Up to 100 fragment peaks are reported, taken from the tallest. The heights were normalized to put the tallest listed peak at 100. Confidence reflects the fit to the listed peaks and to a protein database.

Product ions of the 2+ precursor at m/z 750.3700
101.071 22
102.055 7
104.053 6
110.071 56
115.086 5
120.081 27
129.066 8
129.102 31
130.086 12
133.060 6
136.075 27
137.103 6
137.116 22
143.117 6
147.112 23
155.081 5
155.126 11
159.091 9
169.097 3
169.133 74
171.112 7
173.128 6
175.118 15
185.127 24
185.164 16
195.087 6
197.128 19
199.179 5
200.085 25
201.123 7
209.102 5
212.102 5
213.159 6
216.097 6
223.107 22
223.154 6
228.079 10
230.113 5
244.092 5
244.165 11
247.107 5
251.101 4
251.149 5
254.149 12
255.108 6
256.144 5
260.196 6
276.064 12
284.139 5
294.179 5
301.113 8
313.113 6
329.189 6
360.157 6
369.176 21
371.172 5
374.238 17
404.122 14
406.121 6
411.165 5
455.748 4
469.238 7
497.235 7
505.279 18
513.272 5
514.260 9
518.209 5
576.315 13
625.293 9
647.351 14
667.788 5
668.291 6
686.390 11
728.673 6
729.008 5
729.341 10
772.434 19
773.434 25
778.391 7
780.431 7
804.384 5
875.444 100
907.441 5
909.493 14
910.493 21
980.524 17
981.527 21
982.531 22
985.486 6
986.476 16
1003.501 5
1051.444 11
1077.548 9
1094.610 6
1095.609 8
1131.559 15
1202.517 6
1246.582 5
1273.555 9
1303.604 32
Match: PVGDGAQPMAAMGGLK
Confidence in the match: firm
Protein: Non-receptor tyrosine-protein kinase TYK2 (TYK2, P29597)
Protein positions: 14-29
Protein's organism: Homo sapiens
Neutral mass: 1498.725 Da
Matched peaks: 875.444 = y9+ | 169.133 = a2+ | 1303.604 = y14+ | 129.102 = y1-H2O+ | 147.112 = y1+ | 101.071 = imm. Q | 369.176 = b4+ | 197.128 = b2+ | 505.279 = y5+ | 374.238 = y4+ | 986.476 = y10-NH3+ | 1131.559 = y12+ | 647.351 = y7+ | 576.315 = y6+ | 254.149 = b3+ | 130.086 = y1-NH3+ | 625.293 = b7+ | 301.113 = internal GDGA | 778.391 = y8+ | 497.235 = b6+ | 469.238 = a6+ | 104.053 = imm. M | 260.196 = y2+ | 244.092 = internal DGA | 1003.501 = y10+ | 1246.582 = y13+ | 371.172 = internal PMAA

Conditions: The sample was sourced from Homo sapiens. Sample conditions: strain: HEK293; material: cells; extract: total proteome; method: SILAC labelling; fraction: 13. The proteins had been digested by trypsin. Frag. method: HCD.